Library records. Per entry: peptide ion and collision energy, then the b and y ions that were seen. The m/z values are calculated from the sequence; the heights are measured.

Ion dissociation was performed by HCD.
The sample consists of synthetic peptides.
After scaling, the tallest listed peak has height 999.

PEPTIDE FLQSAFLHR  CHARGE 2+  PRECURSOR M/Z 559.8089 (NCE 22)
ion at 175.1190, 170 <y1>
ion at 261.1598, 500 <b2>
ion at 312.1779, 200 <y2>
ion at 365.7034, 10 <y6++>
ion at 389.2183, 330 <b3>
ion at 425.2619, 160 <y3>
ion at 429.7327, 999 <y7++>
ion at 476.2504, 70 <b4>
ion at 486.2747, 360 <y8++>
ion at 547.2875, 80 <b5>
ion at 572.3303, 420 <y4>
ion at 643.3674, 220 <y5>
ion at 694.3559, 40 <b6>
ion at 730.3995, 699 <y6>
ion at 807.4399, 30 <b7>
ion at 858.4581, 659 <y7>
ion at 944.4988, 60 <b8>
ion at 971.5421, 20 <y8>

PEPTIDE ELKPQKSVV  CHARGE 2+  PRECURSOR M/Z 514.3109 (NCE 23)
ion at 118.0863, 50 <y1>
ion at 217.1547, 100 <y2>
ion at 243.1339, 120 <b2>
ion at 371.2289, 110 <b3>
ion at 393.2476, 300 <y7++>
ion at 432.2816, 40 <y4>
ion at 449.7896, 260 <y8++>
ion at 455.7715, 410 <b8++>
ion at 596.3402, 30 <b5>
ion at 657.3930, 999 <y6>
ion at 724.4352, 100 <b6>
ion at 785.4880, 180 <y7>
ion at 811.4672, 60 <b7>
ion at 910.5356, 50 <b8>

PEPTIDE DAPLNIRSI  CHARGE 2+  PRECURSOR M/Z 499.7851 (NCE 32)
ion at 187.0713, 90 <b2>
ion at 219.1339, 20 <y2>
ion at 284.1241, 60 <b3>
ion at 375.2350, 90 <y3>
ion at 406.7531, 849 <y7++>
ion at 488.3191, 150 <y4>
ion at 602.3621, 999 <y5>
ion at 715.4461, 629 <y6>
ion at 812.4988, 450 <y7>

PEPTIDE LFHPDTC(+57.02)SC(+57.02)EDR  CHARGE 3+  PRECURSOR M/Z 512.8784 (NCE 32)
ion at 175.1190, 340 <y1>
ion at 261.1598, 70 <b2>
ion at 290.1132, 80 <y4++>
ion at 290.1459, 270 <y2>
ion at 305.6528, 50 <b5++>
ion at 333.6292, 60 <y5++>
ion at 356.1767, 70 <b6++>
ion at 398.2187, 599 <b3>
ion at 413.6445, 30 <y6++>
ion at 419.1885, 480 <y3>
ion at 436.1920, 40 <b7++>
ion at 570.2083, 40 <y9++>
ion at 579.2191, 669 <y4>
ion at 610.2984, 150 <b5>
ion at 638.7377, 30 <y10++>
ion at 666.2512, 999 <y5>
ion at 711.3461, 230 <b6>
ion at 826.2818, 100 <y6>
ion at 871.3767, 90 <b7>
ion at 927.3295, 40 <y7>
ion at 958.4088, 30 <b8>
ion at 1139.4092, 120 <y9>

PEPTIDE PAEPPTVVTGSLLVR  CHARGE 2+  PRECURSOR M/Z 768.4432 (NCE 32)
ion at 169.0972, 100 <b2>
ion at 175.1190, 20 <y1>
ion at 298.1397, 100 <b3>
ion at 571.3506, 80 <y11++>
ion at 619.8770, 999 <y12++>
ion at 644.4090, 50 <y6>
ion at 692.3614, 10 <b7>
ion at 745.4567, 110 <y7>
ion at 844.5251, 140 <y8>
ion at 943.5935, 60 <y9>
ion at 1044.6411, 50 <y10>
ion at 1141.6940, 170 <y11>
ion at 1238.7467, 190 <y12>
ion at 1367.7893, 20 <y13>
ion at 1438.8264, 10 <y14>

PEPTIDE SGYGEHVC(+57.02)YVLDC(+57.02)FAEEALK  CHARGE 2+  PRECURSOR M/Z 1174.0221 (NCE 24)
ion at 147.1128, 120 <y1>
ion at 260.1969, 170 <y2>
ion at 308.1241, 120 <b3>
ion at 331.2340, 240 <y3>
ion at 460.2766, 320 <y4>
ion at 589.3192, 150 <y5>
ion at 631.2471, 519 <b6>
ion at 730.3155, 999 <b7>
ion at 807.4247, 150 <y7>
ion at 879.8661, 200 <b15++>
ion at 890.3461, 200 <b8>
ion at 927.4317, 619 <y15++>
ion at 967.4553, 639 <y8>
ion at 1008.9088, 280 <b17++>
ion at 1020.4637, 270 <y17++>
ion at 1044.4274, 400 <b18++>
ion at 1082.4823, 410 <y9>
ion at 1101.9954, 350 <y18++>
ion at 1152.4779, 729 <b10>
ion at 1195.5664, 569 <y10>
ion at 1265.5619, 420 <b11>
ion at 1294.6348, 330 <y11>
ion at 1380.5889, 509 <b12>
ion at 1617.7288, 809 <y13>
ion at 1687.6880, 140 <b14>
ion at 1716.7971, 380 <y14>
ion at 1887.7677, 220 <b16>

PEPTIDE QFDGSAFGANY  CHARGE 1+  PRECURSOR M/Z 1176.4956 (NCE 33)
ion at 182.0812, 64 <y1>
ion at 276.1343, 999 <b2>
ion at 296.1241, 483 <y2>
ion at 367.1612, 64 <y3>
ion at 391.1612, 774 <b3>
ion at 424.1827, 129 <y4>
ion at 448.1827, 226 <b4>
ion at 535.2147, 354 <b5>
ion at 606.2518, 612 <b6>
ion at 642.2882, 97 <y6>
ion at 729.3203, 64 <y7>
ion at 753.3203, 290 <b7>
ion at 810.3417, 97 <b8>
ion at 881.3788, 129 <b9>
ion at 995.4218, 64 <b10>

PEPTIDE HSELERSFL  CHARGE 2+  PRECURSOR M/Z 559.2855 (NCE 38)
ion at 132.1019, 30 <y1>
ion at 225.0982, 300 <b2>
ion at 279.1703, 30 <y2>
ion at 354.1408, 40 <b3>
ion at 376.6879, 30 <b6++>
ion at 420.2039, 30 <b7++>
ion at 467.2249, 30 <b4>
ion at 493.7382, 70 <b8++>
ion at 522.3035, 110 <y4>
ion at 596.2675, 30 <b5>
ion at 651.3461, 110 <y5>
ion at 764.4301, 220 <y6>
ion at 893.4727, 330 <y7>
ion at 980.5048, 999 <y8>

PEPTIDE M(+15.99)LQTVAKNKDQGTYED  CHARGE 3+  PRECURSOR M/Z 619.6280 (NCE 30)
ion at 134.0448, 999 <y1>
ion at 261.1267, 486 <b2>
ion at 263.0874, 291 <y2>
ion at 389.1853, 430 <b3>
ion at 426.1507, 139 <y3>
ion at 490.2330, 180 <b4>
ion at 573.3028, 69 <b10++>
ion at 589.3014, 83 <b5>
ion at 634.7913, 69 <y11++>
ion at 637.3321, 69 <b11++>
ion at 660.3385, 83 <b6>
ion at 716.3666, 153 <b13++>
ion at 734.8494, 222 <y13++>
ion at 797.8983, 111 <b14++>
ion at 798.8787, 389 <y14++>
ion at 855.4207, 139 <y15++>
ion at 862.4196, 111 <b15++>
ion at 1069.4432, 83 <y9>

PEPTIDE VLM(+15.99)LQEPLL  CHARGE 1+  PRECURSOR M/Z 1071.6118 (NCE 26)
ion at 245.1860, 30 <y2>
ion at 342.2387, 150 <y3>
ion at 360.1952, 280 <b3>
ion at 471.2813, 90 <y4>
ion at 473.2792, 150 <b4>
ion at 599.3399, 60 <y5>
ion at 601.3378, 310 <b5>
ion at 730.3804, 999 <b6>
ion at 827.4332, 50 <b7>
ion at 859.4594, 40 <y7>
ion at 940.5172, 130 <b8>

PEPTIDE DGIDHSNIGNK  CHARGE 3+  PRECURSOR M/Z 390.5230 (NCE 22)
ion at 147.1128, 50 <y1>
ion at 173.0557, 110 <b2>
ion at 216.1343, 40 <y4++>
ion at 261.1557, 30 <y2>
ion at 286.1397, 30 <b3>
ion at 318.1772, 410 <y3>
ion at 385.2012, 140 <y7++>
ion at 431.2613, 110 <y4>
ion at 442.7147, 999 <y8++>
ion at 499.2567, 440 <y9++>
ion at 527.7675, 380 <y10++>
ion at 545.3042, 20 <y5>
ion at 625.2576, 10 <b6>
ion at 632.3362, 100 <y6>
ion at 739.3005, 80 <b7>
ion at 769.3951, 10 <y7>
ion at 884.4221, 20 <y8>